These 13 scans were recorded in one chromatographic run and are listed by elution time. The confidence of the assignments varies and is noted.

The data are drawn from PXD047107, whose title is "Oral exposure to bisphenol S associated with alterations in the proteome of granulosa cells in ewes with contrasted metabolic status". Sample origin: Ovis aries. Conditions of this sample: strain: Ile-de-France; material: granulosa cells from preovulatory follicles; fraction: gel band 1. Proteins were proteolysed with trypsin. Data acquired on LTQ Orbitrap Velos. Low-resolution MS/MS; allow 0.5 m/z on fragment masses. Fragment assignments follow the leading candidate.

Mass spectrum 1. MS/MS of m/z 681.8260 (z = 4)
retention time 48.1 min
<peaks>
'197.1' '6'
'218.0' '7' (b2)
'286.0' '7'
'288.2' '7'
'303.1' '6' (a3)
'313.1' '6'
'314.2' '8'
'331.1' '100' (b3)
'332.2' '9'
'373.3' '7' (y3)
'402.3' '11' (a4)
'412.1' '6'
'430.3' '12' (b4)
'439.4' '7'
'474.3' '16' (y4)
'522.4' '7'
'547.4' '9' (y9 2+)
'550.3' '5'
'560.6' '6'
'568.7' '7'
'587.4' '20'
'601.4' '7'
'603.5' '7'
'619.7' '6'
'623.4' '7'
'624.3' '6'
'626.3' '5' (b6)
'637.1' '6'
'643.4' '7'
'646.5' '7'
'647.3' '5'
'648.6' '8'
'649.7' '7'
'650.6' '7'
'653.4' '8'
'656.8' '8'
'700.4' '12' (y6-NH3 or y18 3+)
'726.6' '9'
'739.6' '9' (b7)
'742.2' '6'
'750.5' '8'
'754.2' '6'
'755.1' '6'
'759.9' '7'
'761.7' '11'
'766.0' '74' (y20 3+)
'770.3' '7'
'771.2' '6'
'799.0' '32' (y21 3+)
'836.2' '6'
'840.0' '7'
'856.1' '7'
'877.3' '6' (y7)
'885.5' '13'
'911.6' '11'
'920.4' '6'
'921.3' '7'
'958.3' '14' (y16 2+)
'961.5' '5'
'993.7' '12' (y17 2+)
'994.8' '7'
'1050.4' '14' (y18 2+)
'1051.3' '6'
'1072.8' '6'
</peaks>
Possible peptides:
1) C[Carbamidomethyl]GLVPVLAENYKTEGESC[Carbamidomethyl]KN[Deamidated]TPEK | 85%
2) C[Carbamidomethyl]GLVPVLAEN[Deamidated]YKTEGESC[Carbamidomethyl]KNTPEK | 5%
The fragments leave the site open.

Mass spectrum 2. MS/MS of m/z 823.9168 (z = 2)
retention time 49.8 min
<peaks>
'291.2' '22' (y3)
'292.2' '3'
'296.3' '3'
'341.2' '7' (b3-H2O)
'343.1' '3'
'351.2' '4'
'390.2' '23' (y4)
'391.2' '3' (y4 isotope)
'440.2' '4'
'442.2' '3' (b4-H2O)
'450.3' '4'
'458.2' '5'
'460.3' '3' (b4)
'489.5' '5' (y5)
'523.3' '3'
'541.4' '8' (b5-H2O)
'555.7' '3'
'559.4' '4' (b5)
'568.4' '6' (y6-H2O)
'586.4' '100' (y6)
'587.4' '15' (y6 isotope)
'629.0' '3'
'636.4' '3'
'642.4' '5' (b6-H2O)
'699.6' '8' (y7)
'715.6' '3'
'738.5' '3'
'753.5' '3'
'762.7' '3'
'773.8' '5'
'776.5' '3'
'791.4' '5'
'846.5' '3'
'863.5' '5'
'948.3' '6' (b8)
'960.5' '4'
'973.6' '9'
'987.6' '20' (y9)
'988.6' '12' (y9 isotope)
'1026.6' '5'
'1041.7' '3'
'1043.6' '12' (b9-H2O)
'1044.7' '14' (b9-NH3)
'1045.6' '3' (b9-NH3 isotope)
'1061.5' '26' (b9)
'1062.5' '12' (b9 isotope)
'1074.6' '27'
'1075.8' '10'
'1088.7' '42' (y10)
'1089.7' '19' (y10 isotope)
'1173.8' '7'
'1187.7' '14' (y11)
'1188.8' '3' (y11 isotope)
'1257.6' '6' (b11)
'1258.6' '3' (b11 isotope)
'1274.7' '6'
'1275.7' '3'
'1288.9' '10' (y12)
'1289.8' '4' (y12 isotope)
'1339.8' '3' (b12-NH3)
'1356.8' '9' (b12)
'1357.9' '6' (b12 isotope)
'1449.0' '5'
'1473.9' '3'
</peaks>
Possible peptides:
1) TPC[Carbamidomethyl]TVTC[Propionamide]NIPVVSGK | 75%
2) something else | 25%

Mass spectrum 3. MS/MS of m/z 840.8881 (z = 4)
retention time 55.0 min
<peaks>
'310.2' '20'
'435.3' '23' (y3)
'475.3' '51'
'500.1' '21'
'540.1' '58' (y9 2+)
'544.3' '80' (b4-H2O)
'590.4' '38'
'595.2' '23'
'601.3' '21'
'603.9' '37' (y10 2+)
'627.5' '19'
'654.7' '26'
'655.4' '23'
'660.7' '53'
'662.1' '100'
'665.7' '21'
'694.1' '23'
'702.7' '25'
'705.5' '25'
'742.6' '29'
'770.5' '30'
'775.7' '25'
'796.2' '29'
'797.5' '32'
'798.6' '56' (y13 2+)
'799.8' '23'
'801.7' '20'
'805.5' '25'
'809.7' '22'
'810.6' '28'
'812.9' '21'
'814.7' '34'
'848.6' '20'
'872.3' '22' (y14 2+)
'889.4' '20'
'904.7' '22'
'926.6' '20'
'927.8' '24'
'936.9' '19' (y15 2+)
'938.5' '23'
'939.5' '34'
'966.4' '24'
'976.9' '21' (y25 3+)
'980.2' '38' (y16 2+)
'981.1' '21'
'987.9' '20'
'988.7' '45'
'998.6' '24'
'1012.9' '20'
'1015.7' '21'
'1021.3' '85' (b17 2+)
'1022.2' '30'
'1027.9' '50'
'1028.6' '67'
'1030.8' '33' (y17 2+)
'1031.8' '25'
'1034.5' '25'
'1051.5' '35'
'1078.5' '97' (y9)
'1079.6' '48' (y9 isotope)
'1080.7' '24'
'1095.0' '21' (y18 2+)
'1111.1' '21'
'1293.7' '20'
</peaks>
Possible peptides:
1) EC[Propionamide]EEIIRNGGETSEM[Oxidation]YLIQPEDSSKPYR | 35%
2) something else | 65%

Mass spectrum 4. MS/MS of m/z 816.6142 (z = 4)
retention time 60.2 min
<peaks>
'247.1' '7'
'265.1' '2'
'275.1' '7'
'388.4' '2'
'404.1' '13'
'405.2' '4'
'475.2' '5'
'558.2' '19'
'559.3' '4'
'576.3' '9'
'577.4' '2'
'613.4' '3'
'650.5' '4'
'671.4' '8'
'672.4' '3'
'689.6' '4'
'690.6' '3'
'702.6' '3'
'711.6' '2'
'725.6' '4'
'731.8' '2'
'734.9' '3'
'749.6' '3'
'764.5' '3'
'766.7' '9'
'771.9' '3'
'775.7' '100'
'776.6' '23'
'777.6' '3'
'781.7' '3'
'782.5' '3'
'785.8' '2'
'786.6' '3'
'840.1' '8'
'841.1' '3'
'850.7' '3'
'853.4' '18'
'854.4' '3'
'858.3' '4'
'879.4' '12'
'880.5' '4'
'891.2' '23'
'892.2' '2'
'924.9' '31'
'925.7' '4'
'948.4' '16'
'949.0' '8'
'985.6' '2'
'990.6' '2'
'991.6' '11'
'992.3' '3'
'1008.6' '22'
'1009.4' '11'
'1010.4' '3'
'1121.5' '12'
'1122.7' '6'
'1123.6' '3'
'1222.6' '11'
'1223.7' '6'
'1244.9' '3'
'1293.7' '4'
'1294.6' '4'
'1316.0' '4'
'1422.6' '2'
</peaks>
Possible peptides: no reliable match

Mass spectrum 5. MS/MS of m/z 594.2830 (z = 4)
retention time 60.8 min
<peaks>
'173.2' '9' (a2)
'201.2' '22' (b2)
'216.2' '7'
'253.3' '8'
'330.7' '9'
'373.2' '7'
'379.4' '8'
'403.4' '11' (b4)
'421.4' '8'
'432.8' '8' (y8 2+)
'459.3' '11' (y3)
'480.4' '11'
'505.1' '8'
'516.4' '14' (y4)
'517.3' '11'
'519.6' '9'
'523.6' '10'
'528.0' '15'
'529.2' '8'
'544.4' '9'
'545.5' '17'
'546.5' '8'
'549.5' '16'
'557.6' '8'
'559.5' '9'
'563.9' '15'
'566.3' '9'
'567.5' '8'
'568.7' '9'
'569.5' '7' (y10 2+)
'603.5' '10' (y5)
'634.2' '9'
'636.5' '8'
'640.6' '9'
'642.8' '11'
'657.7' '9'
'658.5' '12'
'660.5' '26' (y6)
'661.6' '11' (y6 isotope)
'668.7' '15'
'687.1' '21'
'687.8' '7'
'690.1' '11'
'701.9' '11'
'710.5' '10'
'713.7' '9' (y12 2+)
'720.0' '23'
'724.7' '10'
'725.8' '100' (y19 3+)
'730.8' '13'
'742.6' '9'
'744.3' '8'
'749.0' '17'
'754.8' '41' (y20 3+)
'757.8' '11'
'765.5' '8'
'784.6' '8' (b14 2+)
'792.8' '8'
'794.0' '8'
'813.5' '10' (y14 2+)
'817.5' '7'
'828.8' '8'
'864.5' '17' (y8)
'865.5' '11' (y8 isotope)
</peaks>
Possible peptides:
1) LSDSGFK[Methyl]LSC[Carbamidomethyl]QC[Carbamidomethyl]LGFGSGHFR | 70%
2) LSD[Methyl]SGFKLSC[Carbamidomethyl]QC[Carbamidomethyl]LGFGSGHFR | 15%
3) something else | 15%
The fragments leave the site open.

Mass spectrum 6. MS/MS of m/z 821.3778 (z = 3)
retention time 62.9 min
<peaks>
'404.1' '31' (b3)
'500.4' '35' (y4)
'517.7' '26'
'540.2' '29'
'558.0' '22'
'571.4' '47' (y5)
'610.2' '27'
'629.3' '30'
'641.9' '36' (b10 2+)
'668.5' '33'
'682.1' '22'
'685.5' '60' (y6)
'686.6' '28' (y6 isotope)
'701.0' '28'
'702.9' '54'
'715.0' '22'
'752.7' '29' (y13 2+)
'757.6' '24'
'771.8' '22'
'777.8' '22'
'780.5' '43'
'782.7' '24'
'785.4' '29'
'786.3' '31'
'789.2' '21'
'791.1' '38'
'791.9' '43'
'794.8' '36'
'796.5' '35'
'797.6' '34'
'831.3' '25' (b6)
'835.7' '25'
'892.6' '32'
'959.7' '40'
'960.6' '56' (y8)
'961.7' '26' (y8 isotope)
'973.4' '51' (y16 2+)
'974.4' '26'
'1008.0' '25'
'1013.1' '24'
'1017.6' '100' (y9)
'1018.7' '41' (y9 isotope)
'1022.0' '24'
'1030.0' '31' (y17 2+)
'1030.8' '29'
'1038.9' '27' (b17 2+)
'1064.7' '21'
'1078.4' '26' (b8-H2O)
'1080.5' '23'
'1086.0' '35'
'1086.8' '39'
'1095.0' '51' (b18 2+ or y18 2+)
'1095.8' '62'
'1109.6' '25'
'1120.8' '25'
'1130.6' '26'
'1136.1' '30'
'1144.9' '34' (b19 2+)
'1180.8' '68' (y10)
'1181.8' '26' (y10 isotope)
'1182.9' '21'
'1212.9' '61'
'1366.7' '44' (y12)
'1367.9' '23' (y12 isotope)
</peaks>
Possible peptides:
1) NC[Carbamidomethyl]ELFEKHGEYGFQNALIVR with a calcium ion in place of two protons (+37.947 Da) (unlocalised) | 90%

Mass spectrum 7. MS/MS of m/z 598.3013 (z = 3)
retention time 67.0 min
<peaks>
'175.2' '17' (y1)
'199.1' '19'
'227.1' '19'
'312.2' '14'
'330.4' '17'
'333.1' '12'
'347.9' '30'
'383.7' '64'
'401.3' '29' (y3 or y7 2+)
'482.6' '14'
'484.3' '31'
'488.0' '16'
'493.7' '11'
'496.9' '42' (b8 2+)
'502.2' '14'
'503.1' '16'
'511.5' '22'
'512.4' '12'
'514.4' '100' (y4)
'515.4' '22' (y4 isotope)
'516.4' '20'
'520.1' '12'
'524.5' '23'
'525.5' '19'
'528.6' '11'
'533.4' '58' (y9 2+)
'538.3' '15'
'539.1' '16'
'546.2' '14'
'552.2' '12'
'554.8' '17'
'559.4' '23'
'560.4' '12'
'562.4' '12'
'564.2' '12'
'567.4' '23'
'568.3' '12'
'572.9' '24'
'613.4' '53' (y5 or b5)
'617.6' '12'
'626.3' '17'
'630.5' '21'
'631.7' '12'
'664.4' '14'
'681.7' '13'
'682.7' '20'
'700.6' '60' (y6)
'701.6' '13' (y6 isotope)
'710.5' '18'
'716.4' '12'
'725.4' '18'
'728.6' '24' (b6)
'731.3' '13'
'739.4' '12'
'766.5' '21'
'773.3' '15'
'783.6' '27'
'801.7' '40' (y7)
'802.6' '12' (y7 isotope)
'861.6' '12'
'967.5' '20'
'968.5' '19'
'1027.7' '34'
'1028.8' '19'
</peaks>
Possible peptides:
1) LSFQHDPETSVLILR, carrying a calcium ion in place of two protons (+37.947 Da) at an undetermined site | 90%

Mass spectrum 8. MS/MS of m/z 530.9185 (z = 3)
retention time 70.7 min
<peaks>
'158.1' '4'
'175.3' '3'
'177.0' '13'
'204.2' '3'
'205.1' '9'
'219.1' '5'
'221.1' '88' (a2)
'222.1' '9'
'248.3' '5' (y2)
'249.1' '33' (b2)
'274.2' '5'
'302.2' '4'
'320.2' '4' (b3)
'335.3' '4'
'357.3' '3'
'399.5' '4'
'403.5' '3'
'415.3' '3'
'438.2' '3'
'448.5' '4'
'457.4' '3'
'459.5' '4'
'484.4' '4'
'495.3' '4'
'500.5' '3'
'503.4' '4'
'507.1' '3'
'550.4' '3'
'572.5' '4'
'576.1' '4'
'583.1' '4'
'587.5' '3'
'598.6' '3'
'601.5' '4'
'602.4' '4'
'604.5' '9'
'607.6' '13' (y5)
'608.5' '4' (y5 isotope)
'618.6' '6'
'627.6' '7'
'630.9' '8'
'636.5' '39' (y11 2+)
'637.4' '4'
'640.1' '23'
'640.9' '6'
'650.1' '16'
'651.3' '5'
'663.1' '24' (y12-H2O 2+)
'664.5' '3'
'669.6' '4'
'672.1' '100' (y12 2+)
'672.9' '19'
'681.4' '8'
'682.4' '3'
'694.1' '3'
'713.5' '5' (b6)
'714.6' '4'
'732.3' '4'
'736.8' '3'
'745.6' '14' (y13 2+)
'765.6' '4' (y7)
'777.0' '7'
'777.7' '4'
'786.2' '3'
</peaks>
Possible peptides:
1) TFAPEEISAM[Oxidation]VLTK, carrying a calcium ion in place of two protons (+37.947 Da) at an undetermined site | 90%

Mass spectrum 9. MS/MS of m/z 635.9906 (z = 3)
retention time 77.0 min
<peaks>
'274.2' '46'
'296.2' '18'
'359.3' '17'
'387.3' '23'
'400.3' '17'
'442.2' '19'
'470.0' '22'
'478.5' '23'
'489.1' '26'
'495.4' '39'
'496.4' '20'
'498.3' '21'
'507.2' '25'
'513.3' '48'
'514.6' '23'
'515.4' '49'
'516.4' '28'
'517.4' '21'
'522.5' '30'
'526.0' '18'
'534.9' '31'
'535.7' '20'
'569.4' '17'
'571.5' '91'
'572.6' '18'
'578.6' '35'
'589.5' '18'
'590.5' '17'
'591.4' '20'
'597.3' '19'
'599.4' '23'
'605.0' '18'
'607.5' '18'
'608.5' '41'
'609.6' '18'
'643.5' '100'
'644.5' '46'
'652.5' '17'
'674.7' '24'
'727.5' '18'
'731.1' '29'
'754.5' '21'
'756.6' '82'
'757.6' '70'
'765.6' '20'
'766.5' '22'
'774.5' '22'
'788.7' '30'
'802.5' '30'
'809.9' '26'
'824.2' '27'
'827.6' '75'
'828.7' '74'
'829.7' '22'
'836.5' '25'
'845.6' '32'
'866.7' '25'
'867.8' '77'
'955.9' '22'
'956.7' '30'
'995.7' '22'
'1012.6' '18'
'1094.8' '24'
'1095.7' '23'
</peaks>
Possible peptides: no reliable match

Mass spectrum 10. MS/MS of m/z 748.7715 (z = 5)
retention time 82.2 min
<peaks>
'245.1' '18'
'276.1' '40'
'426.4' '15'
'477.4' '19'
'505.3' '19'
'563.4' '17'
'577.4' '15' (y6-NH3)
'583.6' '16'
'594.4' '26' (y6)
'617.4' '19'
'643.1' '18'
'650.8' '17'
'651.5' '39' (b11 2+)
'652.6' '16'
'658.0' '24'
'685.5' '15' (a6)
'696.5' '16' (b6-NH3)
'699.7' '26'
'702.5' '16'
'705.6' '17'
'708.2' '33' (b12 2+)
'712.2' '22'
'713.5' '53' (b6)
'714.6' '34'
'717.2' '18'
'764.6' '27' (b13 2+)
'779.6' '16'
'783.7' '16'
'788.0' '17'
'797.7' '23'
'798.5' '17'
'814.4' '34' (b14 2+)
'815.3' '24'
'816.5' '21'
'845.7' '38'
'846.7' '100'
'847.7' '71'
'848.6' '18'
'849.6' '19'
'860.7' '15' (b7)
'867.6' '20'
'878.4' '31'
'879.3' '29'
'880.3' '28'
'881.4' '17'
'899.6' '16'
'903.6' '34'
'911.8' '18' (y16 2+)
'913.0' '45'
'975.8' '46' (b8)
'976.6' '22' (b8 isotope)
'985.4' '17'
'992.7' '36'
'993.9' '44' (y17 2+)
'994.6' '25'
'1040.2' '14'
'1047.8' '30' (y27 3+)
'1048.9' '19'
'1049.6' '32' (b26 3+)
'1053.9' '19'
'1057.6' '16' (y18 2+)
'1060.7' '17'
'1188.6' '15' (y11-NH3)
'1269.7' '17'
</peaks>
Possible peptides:
1) LNKPFIFDTKPLIVQYEVNFQNGIEC[Carbamidomethyl]GGAYVK, carrying a calcium ion in place of two protons (+37.947 Da) at an undetermined site | 40%
2) something else | 60%

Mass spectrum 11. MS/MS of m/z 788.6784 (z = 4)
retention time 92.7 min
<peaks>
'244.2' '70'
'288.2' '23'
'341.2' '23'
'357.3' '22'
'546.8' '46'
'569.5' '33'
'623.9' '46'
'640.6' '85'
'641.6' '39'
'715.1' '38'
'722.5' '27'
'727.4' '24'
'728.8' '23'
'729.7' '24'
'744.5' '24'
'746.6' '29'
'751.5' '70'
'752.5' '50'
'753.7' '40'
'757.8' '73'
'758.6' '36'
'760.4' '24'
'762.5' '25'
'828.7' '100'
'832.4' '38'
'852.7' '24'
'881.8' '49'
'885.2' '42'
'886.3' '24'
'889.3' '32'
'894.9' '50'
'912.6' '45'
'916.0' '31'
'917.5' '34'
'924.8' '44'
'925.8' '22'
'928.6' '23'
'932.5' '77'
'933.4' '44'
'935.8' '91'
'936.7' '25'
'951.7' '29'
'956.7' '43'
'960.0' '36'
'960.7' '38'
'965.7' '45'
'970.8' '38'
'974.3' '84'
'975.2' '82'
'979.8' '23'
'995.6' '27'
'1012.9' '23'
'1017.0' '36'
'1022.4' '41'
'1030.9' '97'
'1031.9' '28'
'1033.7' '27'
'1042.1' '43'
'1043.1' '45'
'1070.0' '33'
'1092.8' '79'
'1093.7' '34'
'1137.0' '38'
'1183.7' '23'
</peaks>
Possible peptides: none found

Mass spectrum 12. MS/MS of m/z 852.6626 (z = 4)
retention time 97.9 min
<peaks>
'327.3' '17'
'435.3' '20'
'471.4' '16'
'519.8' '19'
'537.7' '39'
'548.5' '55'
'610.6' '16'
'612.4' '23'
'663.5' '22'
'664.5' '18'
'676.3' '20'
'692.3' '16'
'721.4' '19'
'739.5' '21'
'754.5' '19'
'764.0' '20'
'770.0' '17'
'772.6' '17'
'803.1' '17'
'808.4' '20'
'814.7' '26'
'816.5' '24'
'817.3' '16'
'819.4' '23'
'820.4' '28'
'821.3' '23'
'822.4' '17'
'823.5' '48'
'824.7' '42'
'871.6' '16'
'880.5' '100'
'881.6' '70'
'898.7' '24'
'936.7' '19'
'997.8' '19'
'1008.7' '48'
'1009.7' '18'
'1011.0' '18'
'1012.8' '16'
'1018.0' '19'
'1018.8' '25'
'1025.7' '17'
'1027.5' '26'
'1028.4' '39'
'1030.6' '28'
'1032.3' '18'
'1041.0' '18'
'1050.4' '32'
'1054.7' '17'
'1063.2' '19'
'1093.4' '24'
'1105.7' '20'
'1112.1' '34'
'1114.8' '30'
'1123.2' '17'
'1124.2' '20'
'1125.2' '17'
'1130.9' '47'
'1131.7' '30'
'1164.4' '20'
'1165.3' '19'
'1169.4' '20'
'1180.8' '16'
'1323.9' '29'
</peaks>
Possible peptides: no peptide assigned

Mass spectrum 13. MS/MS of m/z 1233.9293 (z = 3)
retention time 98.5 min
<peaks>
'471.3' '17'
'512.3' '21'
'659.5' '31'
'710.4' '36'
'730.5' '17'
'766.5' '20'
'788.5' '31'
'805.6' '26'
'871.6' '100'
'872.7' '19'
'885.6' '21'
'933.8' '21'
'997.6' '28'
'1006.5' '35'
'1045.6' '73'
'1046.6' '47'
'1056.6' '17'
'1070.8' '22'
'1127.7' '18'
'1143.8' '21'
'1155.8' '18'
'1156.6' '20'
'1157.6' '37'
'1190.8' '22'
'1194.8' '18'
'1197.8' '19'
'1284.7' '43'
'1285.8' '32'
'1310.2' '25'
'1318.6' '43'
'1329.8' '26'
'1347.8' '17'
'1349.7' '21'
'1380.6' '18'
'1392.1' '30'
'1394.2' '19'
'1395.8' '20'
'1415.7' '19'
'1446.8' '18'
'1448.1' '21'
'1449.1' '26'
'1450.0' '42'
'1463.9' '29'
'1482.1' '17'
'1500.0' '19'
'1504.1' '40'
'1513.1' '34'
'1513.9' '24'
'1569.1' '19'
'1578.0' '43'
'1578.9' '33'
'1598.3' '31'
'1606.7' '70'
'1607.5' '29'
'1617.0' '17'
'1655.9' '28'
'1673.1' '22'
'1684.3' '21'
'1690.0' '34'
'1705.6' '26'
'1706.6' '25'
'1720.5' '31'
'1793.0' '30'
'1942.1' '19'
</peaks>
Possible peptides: no confident match